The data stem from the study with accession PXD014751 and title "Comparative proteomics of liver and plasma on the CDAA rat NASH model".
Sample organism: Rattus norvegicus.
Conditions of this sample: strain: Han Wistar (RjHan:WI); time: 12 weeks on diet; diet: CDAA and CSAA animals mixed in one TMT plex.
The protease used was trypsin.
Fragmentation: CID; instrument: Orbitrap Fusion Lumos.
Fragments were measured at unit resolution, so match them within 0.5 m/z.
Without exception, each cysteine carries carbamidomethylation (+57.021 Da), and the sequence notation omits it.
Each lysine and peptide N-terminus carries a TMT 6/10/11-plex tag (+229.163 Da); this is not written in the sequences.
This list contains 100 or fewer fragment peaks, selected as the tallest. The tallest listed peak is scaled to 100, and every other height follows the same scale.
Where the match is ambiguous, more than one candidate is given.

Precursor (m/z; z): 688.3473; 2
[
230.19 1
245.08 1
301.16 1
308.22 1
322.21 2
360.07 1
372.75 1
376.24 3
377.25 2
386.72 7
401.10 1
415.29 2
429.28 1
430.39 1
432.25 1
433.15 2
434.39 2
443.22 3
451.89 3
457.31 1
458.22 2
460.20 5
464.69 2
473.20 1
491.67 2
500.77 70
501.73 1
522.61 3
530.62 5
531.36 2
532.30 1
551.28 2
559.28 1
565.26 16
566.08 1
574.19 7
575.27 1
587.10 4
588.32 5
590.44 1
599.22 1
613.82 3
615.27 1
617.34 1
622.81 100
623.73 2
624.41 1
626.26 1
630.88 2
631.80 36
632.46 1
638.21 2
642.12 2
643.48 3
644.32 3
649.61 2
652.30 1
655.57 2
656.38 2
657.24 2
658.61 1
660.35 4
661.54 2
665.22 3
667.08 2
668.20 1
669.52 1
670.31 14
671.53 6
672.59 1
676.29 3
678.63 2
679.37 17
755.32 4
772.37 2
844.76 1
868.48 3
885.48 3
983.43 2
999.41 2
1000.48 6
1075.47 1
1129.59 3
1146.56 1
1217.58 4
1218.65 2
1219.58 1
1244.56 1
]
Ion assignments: 376.24 is y3+ +EDL; 643.48 is b4+; 772.37 is b5+ +E; 885.48 is b6+ +L; 1000.48 is b7+ +D; 500.77 is b7++; 1129.59 is b8+ +E; 565.26 is b8++; 622.81 is b9++ +D; 755.32 is b5-NH3+; 868.48 is b6-NH3+; 983.43 is b7-NH3+; 679.37 is p-H2O++
Candidates, best first:
1. ARGEELDEDL (prob. 0.99)
Calculated monoisotopic mass: 1374.6830 Da; Precursor error: -2.1 ppm; Matched intensity: 53%; Backbone bonds with an ion: 6 of 9; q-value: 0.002; From protein: FERM domain containing kindlin 3 (Fermt3, B2GVB9); Location: 645-654; Precursor neutral mass: 1374.680 Da; Specificity: one end was not made by the enzyme; Order not fixed by the main ion series: A1-E4